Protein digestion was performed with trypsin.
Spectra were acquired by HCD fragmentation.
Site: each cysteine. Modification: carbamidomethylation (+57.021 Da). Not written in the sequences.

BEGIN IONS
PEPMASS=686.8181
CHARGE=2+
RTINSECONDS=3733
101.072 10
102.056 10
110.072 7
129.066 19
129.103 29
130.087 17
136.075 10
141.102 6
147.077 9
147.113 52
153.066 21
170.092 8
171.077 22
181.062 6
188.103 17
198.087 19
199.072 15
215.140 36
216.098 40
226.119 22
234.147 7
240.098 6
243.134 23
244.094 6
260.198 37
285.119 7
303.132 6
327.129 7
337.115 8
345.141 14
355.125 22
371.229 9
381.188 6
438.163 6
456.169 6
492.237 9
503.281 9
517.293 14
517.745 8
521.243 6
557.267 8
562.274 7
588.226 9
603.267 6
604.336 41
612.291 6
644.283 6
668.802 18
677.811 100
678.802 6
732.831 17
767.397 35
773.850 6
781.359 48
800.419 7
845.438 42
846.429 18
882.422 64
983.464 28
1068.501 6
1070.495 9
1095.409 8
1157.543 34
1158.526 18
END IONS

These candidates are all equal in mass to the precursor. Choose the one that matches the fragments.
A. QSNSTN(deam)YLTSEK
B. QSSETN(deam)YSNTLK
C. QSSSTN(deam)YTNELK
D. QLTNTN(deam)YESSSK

QSSSTN(deam)YTNELK, listed as C.

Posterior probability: 0.99
Ions assigned: 101.07 = a1; 102.06 = imm(E); 129.10 = y1-H2O; 130.09 = y1-NH3; 136.08 = imm(Y); 147.11 = y1; 188.10 = a2; 198.09 = b2-H2O; 199.07 = b2-NH3; 215.14 = internal EL-CO; 216.10 = b2; 243.13 = internal EL; 244.09 = internal NE; 260.20 = y2; 285.12 = b3-H2O; 303.13 = b3; 327.13 = internal TNE-H2O; 345.14 = internal TNE; 371.23 = y3-H2O; 492.24 = y8(2+); 503.28 = y4; 588.23 = b6-H2O; 604.34 = y5; 677.81 = p-H2O(2+); 767.40 = y6; 882.42 = y7; 983.46 = y8; 1070.50 = y9; 1095.41 = b10-H2O; 1157.54 = y10